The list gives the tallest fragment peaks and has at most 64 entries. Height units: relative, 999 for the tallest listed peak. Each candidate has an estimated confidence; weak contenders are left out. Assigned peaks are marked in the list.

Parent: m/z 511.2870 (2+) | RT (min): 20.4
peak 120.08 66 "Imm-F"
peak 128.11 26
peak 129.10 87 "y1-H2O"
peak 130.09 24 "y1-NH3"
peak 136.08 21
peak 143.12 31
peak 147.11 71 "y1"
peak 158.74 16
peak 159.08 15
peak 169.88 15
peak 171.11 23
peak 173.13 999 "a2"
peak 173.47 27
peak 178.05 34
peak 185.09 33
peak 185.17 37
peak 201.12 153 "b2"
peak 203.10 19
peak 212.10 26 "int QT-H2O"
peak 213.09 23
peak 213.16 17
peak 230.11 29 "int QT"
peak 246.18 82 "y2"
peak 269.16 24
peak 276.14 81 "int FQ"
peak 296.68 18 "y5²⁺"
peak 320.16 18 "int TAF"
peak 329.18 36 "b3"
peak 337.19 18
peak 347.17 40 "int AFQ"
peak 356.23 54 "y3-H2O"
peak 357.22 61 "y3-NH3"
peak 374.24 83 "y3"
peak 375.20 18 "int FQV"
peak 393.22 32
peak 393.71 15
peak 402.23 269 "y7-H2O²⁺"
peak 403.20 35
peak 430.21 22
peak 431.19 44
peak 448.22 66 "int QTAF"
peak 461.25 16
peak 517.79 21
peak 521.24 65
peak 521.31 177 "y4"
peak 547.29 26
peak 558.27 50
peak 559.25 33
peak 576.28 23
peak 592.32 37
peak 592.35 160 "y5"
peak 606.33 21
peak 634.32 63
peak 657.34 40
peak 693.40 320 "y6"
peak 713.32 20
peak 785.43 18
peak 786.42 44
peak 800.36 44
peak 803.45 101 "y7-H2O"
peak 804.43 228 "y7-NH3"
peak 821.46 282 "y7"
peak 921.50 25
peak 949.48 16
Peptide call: SIQTAFQVK
ID confidence: 0.99
Other contenders: n/a
Formula: C46H76N12O14
Calculated monoisotopic mass: 1020.5604 Da
From protein: Carbon monoxide dehydrogenase accessory protein CooC (cooC, A0A2C9CE12)
Location: 168-176
Taxon: Kuenenia stuttgartiensis
Order taken from the database: S1-I2

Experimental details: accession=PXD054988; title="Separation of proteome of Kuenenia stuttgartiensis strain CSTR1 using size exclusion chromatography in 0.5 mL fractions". The sample is from Candidatus Kuenenia stuttgartensis. Sample details: run type: fraction series; strain: CSTR1; material: cell extract; extract: size exclusion fraction F18 (0.5 mL); fraction: F18. The protease used was trypsin. MS instrument: Orbitrap Fusion | fragmentation: HCD.